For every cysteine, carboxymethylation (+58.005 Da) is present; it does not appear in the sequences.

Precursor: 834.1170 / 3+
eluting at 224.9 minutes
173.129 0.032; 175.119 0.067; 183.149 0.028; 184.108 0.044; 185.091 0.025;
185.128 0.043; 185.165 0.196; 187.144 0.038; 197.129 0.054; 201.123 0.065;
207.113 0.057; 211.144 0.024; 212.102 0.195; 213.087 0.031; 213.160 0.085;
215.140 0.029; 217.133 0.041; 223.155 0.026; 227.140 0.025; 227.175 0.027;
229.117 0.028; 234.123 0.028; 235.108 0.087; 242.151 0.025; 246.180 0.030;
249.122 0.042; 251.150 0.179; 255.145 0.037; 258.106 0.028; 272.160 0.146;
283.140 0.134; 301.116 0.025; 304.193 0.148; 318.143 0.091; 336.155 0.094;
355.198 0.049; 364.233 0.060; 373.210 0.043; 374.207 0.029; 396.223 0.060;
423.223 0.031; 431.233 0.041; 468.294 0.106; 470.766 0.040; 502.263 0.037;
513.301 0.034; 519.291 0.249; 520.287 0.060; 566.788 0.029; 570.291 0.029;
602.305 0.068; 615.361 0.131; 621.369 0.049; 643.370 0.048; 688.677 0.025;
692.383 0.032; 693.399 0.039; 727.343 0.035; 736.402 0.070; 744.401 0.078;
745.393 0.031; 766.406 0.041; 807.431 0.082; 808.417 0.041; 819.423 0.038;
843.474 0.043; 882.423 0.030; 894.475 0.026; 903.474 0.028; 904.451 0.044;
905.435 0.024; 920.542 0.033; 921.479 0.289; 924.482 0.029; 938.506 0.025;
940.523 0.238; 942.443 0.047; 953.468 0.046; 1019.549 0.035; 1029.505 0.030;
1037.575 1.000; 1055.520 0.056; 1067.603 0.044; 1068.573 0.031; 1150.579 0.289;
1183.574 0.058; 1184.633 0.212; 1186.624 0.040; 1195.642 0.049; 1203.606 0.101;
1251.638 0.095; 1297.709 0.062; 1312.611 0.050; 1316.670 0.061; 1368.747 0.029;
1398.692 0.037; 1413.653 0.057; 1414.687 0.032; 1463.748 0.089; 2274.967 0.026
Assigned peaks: 175.119 y1; 468.294 y4; 615.361 y5; 744.401 y6; 843.474 y7; 940.523 y8; 470.766 y8²⁺; 1037.575 y9; 519.291 y9²⁺; 1184.633 y10; 1297.709 y11; 1368.747 y12; 251.150 b2; 364.233 b3; 621.369 b6; 736.402 b7; 807.431 b8; 921.479 b9; 566.788 b11²⁺; 1203.606 b12; 602.305 b12²⁺; 1316.670 b13; 1463.748 b14; 255.145 y2-NH3; 1019.549 y9-H2O; 217.133 b4-H2O²⁺; 903.474 b9-H2O; 904.451 b9-NH3; 223.155 a2; 173.129 internal LS-CO; 184.108 internal NP-CO; 185.128 internal AL; 197.129 internal PV; 201.123 internal LS; 212.102 internal NP; 229.117 internal ID; 283.140 internal ANP; 396.223 internal PNAL; 423.223 internal PPVE; 570.291 internal PPVEF
Likeliest peptide: LHLSGIDANPNALFPPVEFPVPR, 0.99
Chemical formula: C117H178N30O31 | Bond coverage: 16 of 22 | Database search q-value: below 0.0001 | Protein: Fatty acid synthase (FASN, A0A8I3WB95) | Neutral mass: 2499.329 Da

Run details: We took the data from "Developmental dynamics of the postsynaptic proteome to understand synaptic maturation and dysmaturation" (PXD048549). The study covers Callithrix jacchus and Mus musculus. The study tracks how the protein composition of the postsynaptic density changes during brain development in mice (2 to 12 weeks) and common marmosets (0 to 24 months) using label-free proteomics of purified postsynaptic density fractions. This dataset holds a single marmoset brain run, so it supports no within-dataset comparison. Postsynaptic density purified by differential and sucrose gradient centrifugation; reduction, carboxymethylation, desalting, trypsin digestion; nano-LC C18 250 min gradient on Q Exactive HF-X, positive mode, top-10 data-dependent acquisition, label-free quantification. Conditions of this sample: health: normal; time: adult; extract: postsynaptic density fraction. Digestion: trypsin. Tandem mass spectra were obtained on Q Exactive HF-X by means of HCD fragmentation.